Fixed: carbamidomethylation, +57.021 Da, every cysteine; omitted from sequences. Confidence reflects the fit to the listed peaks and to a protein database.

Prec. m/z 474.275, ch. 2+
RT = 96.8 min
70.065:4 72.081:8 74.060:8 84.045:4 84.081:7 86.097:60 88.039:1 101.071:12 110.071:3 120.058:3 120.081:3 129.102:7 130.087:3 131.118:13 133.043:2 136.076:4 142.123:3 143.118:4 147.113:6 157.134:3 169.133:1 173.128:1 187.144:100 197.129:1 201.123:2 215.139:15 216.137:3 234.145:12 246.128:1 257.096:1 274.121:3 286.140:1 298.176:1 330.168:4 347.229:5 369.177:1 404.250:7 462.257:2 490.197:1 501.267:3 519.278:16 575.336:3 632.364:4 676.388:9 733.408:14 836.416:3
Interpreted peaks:
* 74.06 = imm T
* 84.05 = imm E-H2O
* 84.08 = imm K-NH3
* 86.10 = imm L/I
* 88.04 = imm D
* 129.10 = y1-H2O
* 130.09 = y1-NH3
* 147.11 = y1
* 187.14 = a2
* 197.13 = b2-H2O
* 215.14 = b2
* 298.18 = b3-H2O
* 501.27 = y4-H2O
* 519.28 = y4
* 632.36 = y5
* 733.41 = y6
Possible peptides:
1. LTTLKDEK (0.95)
Modified residues: none | Formula: C41H74N10O15 | Matched intensity: 67% | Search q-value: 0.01 | Order not shown by the fragments: L1-T2, K5-E7

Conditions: Experimental condition: organism: Helicobacter pylori. Digestion enzyme: trypsin.